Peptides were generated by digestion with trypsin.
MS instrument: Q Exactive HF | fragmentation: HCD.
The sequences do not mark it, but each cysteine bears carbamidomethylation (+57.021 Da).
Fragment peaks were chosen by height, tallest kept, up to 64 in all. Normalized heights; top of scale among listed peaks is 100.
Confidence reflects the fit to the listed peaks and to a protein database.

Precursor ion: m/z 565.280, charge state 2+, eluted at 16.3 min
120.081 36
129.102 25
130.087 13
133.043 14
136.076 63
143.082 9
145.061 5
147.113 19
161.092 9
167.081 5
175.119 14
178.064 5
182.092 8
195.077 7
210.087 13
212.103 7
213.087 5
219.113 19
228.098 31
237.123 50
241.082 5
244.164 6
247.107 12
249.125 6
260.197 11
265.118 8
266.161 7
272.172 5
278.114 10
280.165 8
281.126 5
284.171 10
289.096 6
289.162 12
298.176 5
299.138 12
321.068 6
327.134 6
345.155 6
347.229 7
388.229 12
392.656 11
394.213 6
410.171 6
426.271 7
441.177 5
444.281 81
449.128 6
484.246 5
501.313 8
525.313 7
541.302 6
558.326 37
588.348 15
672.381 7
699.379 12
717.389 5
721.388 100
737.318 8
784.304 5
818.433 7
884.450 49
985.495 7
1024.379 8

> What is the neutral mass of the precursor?
M = (m/z − 1.00728) × 2 = 1128.545 Da.

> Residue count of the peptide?
A total of 10 residues.

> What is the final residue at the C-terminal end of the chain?
Residue: lysine (K).

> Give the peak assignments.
{"721.39": "y6", "444.28": "y4", "136.08": "Y immonium", "237.12": "int(TY-CO)", "884.45": "y7", "558.33": "y5", "228.10": "b3-H2O", "129.10": "y1-H2O", "147.11": "y1", "130.09": "y1-NH3", "299.14": "int(YY-CO)", "247.11": "int(TY-H2O)", "260.20": "y2", "278.11": "int(YN)", "280.17": "int(PSL-H2O)", "265.12": "int(TY)", "426.27": "y4-H2O", "212.10": "int(NP)", "985.50": "y8", "347.23": "y3", "327.13": "int(YY)", "541.30": "y5-NH3", "484.25": "y8-H2O++", "298.18": "int(PSL)", "441.18": "int(YYN)", "145.06": "b2"}

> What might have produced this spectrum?
* GSTYYNPSLK - 99%

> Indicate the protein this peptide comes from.
Immunoglobulin heavy variable 4-28 (IGHV4-28, A0A0C4DH34), residues 75 to 84 (shared; other genes: 5).

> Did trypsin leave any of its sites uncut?
There are none.